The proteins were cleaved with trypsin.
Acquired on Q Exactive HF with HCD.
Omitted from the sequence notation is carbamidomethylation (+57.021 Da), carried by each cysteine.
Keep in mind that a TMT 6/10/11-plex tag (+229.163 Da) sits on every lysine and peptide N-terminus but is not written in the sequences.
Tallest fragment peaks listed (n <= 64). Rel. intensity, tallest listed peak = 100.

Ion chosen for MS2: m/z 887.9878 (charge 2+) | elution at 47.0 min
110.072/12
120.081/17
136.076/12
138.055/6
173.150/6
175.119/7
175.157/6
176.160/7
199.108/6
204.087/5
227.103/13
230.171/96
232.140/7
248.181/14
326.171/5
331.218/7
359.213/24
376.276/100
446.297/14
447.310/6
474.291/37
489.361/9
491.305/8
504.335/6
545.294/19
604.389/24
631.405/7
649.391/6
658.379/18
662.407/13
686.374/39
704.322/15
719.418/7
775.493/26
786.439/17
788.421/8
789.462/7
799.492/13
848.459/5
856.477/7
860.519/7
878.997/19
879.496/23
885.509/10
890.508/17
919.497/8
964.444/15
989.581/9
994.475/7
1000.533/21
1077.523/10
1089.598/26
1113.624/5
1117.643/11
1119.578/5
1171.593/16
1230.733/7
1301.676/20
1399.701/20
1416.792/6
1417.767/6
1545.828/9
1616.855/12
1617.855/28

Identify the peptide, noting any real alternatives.
PFPDGLAEDIDK
ID confidence: secure

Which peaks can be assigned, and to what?
120.081 (imm F), 230.171 (cleaved tag), 376.276 (y1), 446.297 (a2), 474.291 (b2), 491.305 (y2), 604.389 (y3), 658.379 (a4), 686.374 (b4), 719.418 (y4), 848.459 (y5), 856.477 (b6), 878.997 (parent-H2O^2), 879.496 (parent-H2O^2 iso1), 919.497 (y6), 1089.598 (y8), 1171.593 (b9), 1301.676 (y10), 1399.701 (b11)